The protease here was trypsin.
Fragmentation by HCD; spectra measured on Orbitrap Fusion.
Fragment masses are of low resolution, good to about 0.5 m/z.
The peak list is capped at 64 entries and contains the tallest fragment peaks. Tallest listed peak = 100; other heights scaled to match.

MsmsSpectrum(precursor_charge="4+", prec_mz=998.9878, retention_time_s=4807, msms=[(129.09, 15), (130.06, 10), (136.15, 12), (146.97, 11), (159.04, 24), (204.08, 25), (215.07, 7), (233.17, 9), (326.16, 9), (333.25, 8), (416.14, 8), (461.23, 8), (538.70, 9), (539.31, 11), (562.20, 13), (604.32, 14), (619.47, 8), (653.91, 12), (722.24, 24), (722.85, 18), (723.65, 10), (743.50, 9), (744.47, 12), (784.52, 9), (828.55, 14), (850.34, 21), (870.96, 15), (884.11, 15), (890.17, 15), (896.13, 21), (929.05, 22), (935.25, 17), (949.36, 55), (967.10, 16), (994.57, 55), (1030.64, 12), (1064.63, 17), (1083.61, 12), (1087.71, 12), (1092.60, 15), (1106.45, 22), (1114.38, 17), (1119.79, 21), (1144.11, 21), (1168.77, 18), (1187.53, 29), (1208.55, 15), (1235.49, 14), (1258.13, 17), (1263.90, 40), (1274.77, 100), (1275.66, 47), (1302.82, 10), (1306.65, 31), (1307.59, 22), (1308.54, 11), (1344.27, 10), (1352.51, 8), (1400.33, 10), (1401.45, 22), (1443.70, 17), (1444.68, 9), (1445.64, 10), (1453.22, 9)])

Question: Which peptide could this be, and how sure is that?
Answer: MRHYEIVFMVHPDQSEQVPGM[+15.9949]IERYTGAITGAEGK
Conf.: 0.98

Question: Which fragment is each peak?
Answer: {"prec-18^4": 994.57, "b10": 1306.65, "y2": 204.08, "b11^2": 722.24, "b10 13C": 1307.59, "b18^2": 1114.38, "b17^2": 1064.63, "b11": 1443.70, "y1-18": 129.09, "y17^2": 884.11, "b13^2": 828.55, "b9^2": 604.32, "y6": 562.20, "b10^2": 653.91, "b25^3": 1030.64, "Imm-Y": 136.15, "y1": 146.97, "y25^2": 1344.27, "b8^2": 538.70, "b11 13C": 1444.68, "y13": 1352.51, "b6^2": 416.14, "y5": 461.23, "y3": 333.25}